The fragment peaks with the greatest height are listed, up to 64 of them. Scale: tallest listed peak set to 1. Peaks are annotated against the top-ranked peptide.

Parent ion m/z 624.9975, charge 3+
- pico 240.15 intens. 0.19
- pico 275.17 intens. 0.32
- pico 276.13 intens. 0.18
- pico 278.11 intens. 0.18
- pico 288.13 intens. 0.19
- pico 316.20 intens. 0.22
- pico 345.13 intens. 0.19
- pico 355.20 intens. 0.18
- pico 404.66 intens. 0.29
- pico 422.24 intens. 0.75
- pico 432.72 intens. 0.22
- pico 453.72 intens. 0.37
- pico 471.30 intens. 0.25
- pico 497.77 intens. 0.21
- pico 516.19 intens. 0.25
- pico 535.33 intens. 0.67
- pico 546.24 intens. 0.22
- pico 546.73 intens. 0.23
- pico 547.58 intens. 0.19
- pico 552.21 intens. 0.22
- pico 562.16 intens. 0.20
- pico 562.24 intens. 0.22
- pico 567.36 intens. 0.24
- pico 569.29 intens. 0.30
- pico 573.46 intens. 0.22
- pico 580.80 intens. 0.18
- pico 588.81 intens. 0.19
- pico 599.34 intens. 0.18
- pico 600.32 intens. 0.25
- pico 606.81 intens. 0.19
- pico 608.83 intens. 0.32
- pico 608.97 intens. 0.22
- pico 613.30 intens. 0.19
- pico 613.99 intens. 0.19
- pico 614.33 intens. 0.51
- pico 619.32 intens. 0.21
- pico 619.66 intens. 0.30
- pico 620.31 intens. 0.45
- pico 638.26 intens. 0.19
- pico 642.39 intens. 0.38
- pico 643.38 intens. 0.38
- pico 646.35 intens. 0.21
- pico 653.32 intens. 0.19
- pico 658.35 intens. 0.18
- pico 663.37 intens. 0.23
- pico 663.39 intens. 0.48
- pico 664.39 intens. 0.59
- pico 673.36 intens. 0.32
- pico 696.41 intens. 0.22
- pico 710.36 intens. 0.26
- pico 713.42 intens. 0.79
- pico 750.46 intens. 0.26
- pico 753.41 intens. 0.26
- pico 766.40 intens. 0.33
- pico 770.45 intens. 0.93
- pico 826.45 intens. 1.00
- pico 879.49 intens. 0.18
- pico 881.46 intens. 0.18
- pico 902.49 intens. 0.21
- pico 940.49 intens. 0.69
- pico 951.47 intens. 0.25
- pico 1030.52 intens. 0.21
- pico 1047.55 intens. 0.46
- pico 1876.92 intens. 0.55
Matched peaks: y2 = 275.17, y3 = 422.24, y4 = 535.33, y5 = 663.39, y6 = 826.45, y7 = 940.49, y9 2+ = 580.80, b6 = 642.39, b7 = 713.42, b8 = 770.45, b10 = 1047.55, y5-NH3 = 646.35, b8-NH3 = 753.41, b10-NH3 = 1030.52, precursor-NH3 3+ = 619.32, precursor-NH3 3+ M+1 = 619.66
Interpretation: LKLDATAGYNYQLFQK, probability 99%
Monoisotopic mass: 1871.9781 Da
Precursor mass error: -4.0 ppm
Matched intensity: 39%
Bond coverage: 9 of 15
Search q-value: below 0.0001
Source protein: Iron complex outermembrane recepter protein (SAMN05444388_101540, A0A1M5GRV9)
Residues: 516-531
Precursor neutral mass: 1871.971 Da

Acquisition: Sample origin: Flavobacterium johnsoniae. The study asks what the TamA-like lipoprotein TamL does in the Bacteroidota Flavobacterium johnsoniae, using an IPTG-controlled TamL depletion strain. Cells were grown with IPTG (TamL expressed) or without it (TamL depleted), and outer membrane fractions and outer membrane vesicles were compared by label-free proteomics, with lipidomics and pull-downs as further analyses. Experimental condition: medium: CYE medium. Cleaved with trypsin. Which instrument? timsTOF Pro.